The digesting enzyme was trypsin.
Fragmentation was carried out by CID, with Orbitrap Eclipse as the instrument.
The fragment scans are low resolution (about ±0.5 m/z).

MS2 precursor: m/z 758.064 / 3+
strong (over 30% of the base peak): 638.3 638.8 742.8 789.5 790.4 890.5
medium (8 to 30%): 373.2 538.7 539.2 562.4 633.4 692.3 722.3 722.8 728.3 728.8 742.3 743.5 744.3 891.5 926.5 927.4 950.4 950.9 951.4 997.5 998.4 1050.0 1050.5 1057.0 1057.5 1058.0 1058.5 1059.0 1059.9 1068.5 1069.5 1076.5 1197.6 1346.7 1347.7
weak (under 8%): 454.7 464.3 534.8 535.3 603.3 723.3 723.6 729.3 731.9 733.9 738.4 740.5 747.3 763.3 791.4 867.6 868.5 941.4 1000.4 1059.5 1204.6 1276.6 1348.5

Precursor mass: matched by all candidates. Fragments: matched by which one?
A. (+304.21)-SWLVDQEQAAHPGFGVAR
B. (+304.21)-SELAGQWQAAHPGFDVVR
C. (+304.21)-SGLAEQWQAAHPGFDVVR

C, (+304.21)-SGLAEQWQAAHPGFDVVR. How many b and y ions match? 5 for A, 17 for B and 19 for C.

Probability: 99%
Assigned peaks:
y3 373.2
y10 2+ 534.8
b7 2+ 538.7
b3 562.4
b4 633.4
b9 2+ 638.3
y6 or y12 2+ 692.3
b11 2+ 742.8
y7 789.5
b6 890.5
b6 13C 891.5
y8 926.5
b15 2+ 950.9
y9 997.5
b17 2+ 1050.0
b7-H2O 1058.5
y10 1068.5
b7 1076.5
b8 1204.6
b10 1346.7
b10 13C 1347.7